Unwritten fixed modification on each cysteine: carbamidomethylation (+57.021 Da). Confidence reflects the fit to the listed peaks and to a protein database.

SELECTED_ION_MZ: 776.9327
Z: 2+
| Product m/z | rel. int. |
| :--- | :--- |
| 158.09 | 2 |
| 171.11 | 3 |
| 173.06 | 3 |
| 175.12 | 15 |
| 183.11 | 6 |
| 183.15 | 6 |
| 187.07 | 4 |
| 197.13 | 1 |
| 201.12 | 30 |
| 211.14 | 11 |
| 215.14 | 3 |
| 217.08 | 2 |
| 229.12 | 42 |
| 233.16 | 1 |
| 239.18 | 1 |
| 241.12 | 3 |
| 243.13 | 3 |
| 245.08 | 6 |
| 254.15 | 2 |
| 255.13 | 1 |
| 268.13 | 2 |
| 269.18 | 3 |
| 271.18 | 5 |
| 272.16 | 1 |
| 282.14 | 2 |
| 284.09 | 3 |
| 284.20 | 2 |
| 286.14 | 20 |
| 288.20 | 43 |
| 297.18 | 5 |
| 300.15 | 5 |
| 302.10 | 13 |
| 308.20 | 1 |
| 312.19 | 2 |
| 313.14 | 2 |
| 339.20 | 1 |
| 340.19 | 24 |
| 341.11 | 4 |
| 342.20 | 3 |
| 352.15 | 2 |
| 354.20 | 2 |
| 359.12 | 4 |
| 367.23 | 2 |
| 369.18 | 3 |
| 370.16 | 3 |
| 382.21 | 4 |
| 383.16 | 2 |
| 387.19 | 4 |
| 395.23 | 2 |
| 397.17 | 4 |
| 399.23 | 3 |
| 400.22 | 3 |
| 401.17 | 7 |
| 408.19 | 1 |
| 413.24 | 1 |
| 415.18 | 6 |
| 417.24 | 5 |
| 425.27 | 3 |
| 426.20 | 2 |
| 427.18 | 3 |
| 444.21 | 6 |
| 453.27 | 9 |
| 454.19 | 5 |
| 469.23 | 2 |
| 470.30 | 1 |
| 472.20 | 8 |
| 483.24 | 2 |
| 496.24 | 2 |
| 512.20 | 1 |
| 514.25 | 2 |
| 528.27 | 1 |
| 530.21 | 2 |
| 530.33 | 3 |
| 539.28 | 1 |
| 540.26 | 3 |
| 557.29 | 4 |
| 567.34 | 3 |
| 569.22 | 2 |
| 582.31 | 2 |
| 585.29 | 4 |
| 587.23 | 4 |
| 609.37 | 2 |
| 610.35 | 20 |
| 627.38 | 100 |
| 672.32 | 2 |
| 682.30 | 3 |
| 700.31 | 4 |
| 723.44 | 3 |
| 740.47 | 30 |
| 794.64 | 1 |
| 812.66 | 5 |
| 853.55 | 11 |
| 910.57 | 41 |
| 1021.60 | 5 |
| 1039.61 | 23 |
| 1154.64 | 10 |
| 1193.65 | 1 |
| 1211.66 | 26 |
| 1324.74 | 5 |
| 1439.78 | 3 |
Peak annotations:
627.38 → y5
288.20 → y2
229.12 → b2
910.57 → y8
740.47 → y6
201.12 → a2
1211.66 → y11
340.19 → PLE internal
1039.61 → y9
286.14 → DLG internal
610.35 → y5-NH3
175.12 → y1
302.10 → GDE internal
211.14 → IP internal
853.55 → y7
1154.64 → y10
453.27 → IPLE internal
401.17 → DLGD internal
415.18 → LGDE internal
183.15 → IP-CO internal
245.08 → DE internal
300.15 → EGL internal
271.18 → y2-NH3
417.24 → y3
1021.60 → y9-H2O
1324.74 → y12
700.31 → b7
359.12 → GDEG internal
187.07 → EG internal
243.13 → LE internal
530.33 → y4
1439.78 → y13
215.14 → LE-CO internal
171.11 → LG internal
284.09 → GDE-H2O internal
342.20 → b3
400.22 → y3-NH3
173.06 → GD internal
723.44 → y6-NH3
399.23 → b4
682.30 → b7-H2O
282.14 → EGL-H2O internal
284.20 → GLI internal
158.09 → y1-NH3
672.32 → a7
217.08 → DE-CO internal
514.25 → b5
496.24 → b5-H2O
609.37 → y5-H2O
1193.65 → y11-H2O
413.24 → EGLI internal
Proposed sequence: IDLGDEGLIPLEIR
P(correct): 0.99
Modifications: none | Molecular formula: C69H117N17O23 | Explained intensity: 82% | Source protein: Selenium-binding protein 1 (MGAL_10B044391, A0A8B6CLA2) | Protein positions: 253-266 | Species: Mytilus galloprovincialis | Order taken from the database: none

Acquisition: The sample derives from Mytilus galloprovincialis. Sample details: material: digestive gland. The protein sample was treated with trypsin for digestion. The instrument used was LTQ Orbitrap Velos.